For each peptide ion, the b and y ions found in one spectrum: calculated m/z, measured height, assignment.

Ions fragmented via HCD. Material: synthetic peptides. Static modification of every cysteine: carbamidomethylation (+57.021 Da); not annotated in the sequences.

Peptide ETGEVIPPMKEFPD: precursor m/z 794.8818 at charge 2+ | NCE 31
231.098(40) y2
288.119(10) b3
378.166(3) y3
417.162(14) b4
480.728(7) y8^2
516.230(19) b5
629.314(7) b6
635.304(3) y5
730.361(34) y13^2
863.397(6) y7
960.450(100) y8
1073.534(8) y9
1211.598(3) b11
1358.666(8) y12

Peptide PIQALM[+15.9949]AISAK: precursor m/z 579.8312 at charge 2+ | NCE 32
147.113(19) y1
211.144(74) b2
218.150(14) y2
305.182(44) y3
339.203(54) b3
375.215(4) y7^2
410.240(24) b4
418.266(16) y4
474.763(5) y9^2
489.303(20) y5
523.324(7) b5
636.339(22) y6
670.359(5) b6
741.396(10) b7
749.423(31) y7
820.460(66) y8
854.480(2) b8
948.518(100) y9
1012.550(2) b10
1061.602(21) y10

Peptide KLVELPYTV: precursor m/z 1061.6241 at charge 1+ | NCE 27
341.255(2) b3
470.297(6) b4
479.250(18) y4
583.381(100) b5
592.334(10) y5
680.434(5) b6
721.377(3) y6
820.445(1) y7
843.497(12) b7
944.545(18) b8

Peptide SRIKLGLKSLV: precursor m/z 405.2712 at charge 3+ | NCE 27
118.086(64) y1
231.170(7) y2
243.163(5) b4^2
244.140(30) b2
299.705(52) b5^2
328.216(9) b6^2
446.297(16) y4
448.806(50) b8^2
485.319(100) b4
492.322(61) b9^2
548.864(88) b10^2
559.381(12) y5
598.404(11) b5
616.403(45) y6
655.425(5) b6
729.487(9) y7
768.509(21) b7
896.604(12) b8

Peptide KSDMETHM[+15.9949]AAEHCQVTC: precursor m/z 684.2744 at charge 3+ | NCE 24
179.048(80) y1
280.096(83) y2
379.165(3) y3
415.179(3) b7^2
488.697(7) b8^2
524.215(3) b9^2
559.734(3) b10^2
591.244(23) b5
692.785(7) b12^2
772.800(3) b13^2
829.351(7) b7
836.829(30) b14^2
886.363(100) b15^2
918.344(3) y15^2
936.887(57) b16^2
961.860(17) y16^2
1075.430(3) y9

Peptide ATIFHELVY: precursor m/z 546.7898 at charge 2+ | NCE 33
173.092(12) b2
182.081(100) y1
281.150(15) y2
350.177(3) b6^2
433.245(3) b4
570.303(15) b5
660.335(3) y5
699.346(66) b6
807.404(2) y6
812.430(69) b7
911.499(17) b8
920.488(2) y7

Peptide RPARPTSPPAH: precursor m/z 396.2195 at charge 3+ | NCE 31
156.077(100) y1
211.113(2) y4^2
227.114(5) y2
241.153(5) b4^2
324.167(4) y3
325.198(2) b3
340.204(2) b6^2
383.720(30) b7^2
421.219(9) y4
432.246(3) b8^2
480.772(30) b9^2
515.775(10) y10^2
516.291(77) b10^2
706.352(1) y7